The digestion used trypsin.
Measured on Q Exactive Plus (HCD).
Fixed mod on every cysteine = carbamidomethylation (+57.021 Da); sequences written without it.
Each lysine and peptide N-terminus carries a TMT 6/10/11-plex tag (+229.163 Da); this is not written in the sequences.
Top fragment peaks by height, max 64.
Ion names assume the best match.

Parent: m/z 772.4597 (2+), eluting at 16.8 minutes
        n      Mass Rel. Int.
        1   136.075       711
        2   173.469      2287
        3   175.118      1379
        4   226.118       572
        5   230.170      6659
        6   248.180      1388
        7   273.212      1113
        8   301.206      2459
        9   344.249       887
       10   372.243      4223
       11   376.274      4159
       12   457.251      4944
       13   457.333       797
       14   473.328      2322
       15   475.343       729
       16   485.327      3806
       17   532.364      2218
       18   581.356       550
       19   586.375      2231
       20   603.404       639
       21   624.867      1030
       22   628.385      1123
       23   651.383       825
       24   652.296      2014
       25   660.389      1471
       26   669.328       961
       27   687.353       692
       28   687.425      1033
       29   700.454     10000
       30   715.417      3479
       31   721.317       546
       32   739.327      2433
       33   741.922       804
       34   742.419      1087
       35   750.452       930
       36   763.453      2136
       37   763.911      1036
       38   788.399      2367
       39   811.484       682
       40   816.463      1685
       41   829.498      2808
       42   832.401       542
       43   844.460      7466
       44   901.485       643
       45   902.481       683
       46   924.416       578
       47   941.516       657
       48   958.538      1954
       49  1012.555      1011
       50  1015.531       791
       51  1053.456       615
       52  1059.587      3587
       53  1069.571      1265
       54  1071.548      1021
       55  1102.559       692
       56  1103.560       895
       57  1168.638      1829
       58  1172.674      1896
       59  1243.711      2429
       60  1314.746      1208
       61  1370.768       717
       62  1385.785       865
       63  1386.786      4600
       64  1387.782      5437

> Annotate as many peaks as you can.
{"internal-PAG": 226.118, "intact tag": 230.170, "a1": 273.212, "b1": 301.206, "a2": 344.249, "b2": 372.243, "y1": 376.274, "a3": 457.333, "y2": 475.343, "b3": 485.327, "y3": 532.364, "b4": 586.375, "y4": 603.404, "a5": 687.425, "y5": 700.454, "b5": 715.417, "p-H2O 2+": 763.453, "y6-H2O": 811.484, "a6": 816.463, "y6": 829.498, "b6": 844.460, "b7": 941.516, "y7": 958.538, "b8": 1012.555, "y8": 1059.587, "b9": 1069.571, "b10": 1168.638, "y9": 1172.674, "y10": 1243.711}

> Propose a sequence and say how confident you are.
AALTEEPAGVK
Certainty: almost certain, 99%

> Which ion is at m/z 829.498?
At m/z 829.498: y6, corresponding to the last 6 residues (EPAGVK), charge 1+.